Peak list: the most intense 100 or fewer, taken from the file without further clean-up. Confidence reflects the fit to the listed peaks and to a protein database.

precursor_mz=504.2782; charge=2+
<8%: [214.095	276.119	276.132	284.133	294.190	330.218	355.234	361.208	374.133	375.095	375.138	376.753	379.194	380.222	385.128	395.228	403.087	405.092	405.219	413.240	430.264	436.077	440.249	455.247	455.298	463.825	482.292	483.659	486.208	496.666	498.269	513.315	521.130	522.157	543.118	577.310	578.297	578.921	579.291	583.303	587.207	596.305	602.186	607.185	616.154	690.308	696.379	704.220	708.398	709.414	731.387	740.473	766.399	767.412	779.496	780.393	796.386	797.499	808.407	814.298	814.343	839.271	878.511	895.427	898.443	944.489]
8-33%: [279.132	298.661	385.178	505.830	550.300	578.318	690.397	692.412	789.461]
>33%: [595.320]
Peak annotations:
284.133  y2
385.178  y3
395.228  b4-H2O
413.240  b4
440.249  int(PLTQ)
498.269  y4
577.310  y5-H2O
578.297  y5-NH3
595.320  y5
690.397  y6-H2O
708.398  y6
878.511  y8
Best match: EGLLPLTQH
Reliability: 99%
Also possible: none in contention
Molecular formula: C45H74N12O14; Calculated monoisotopic mass: 1006.5447 Da; Mass error: -2.9 ppm; Share of listed intensity explained: 33%; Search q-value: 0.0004; Source protein: Putative aldolase class 2 protein CC_1201 (CC_1201, Q9A8Z4); Organism: Caulobacter vibrioides; Measured neutral mass: 1006.542 Da; Peptide ends: one end was not made by the enzyme

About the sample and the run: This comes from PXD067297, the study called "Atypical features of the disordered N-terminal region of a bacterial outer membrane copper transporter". Sample: Caulobacter vibrioides NA1000. Sample details: strain: NA1000; medium: PYE. The peptides result from digestion with trypsin. Analysis was carried out on timsTOF Pro.